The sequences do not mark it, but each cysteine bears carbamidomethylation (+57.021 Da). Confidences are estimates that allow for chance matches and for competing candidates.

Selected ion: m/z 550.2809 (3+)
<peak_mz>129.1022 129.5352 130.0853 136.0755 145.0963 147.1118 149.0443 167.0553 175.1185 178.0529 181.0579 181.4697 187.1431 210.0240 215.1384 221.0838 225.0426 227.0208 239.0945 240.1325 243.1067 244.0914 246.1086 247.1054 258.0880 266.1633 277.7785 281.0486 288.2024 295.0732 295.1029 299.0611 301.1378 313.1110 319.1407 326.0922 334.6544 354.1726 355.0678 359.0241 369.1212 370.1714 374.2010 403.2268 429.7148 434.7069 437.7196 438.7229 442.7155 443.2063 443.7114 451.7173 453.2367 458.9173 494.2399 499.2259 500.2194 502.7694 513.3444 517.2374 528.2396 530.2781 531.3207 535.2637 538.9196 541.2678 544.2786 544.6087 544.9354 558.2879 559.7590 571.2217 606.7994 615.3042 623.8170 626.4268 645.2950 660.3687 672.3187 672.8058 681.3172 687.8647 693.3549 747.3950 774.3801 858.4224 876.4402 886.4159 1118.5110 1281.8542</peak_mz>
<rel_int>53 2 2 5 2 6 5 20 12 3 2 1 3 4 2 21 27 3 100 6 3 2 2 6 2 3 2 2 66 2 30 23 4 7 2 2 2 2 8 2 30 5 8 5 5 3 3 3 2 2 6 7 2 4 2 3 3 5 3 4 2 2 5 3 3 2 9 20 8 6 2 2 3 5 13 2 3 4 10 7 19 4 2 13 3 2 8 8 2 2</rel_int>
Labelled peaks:
175.12  y1 +R
288.20  y2 +L
403.23  y3 +D
531.32  y4 +K
266.16  y4++
660.37  y5 +E
747.40  y6 +S
374.20  y6++
876.44  y7 +E
438.72  y7++
502.77  y8++ +K
623.82  y10++ +NQ
687.86  y11++ +K
517.24  b4
645.30  b5 +Q
451.72  b7++ +KE
1118.51  b9 +SE
559.76  b9++
681.32  b11++ +KD
858.42  y7-H2O
429.71  y7-H2O++
558.29  y9-NH3++
615.30  y10-NH3++
499.23  b4-H2O
500.22  b4-NH3
442.72  b7-H2O++
443.21  b7-NH3++
672.32  b11-H2O++
672.81  b11-NH3++
247.11  a2
544.28  prec-H2O+++
544.61  prec-NH3+++
136.08  imm Y
Sequence: [Gln->pyro-Glu]-QYKNQKESEKDLR
Certainty: 99%
PTMs: cyclisation to pyroglutamate on the N-terminus | Elemental formula: C70H113N21O25 | Theoretical neutral mass: 1647.8216 Da | Error: -0.5 ppm | Cleavages seen: 11 of 12 | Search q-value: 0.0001 | Species: Homo sapiens | Order not fixed by the main ion series: Q1-Y2

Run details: The study covers Homo sapiens and Mus musculus. Digested with trypsin. The instrument was Q Exactive.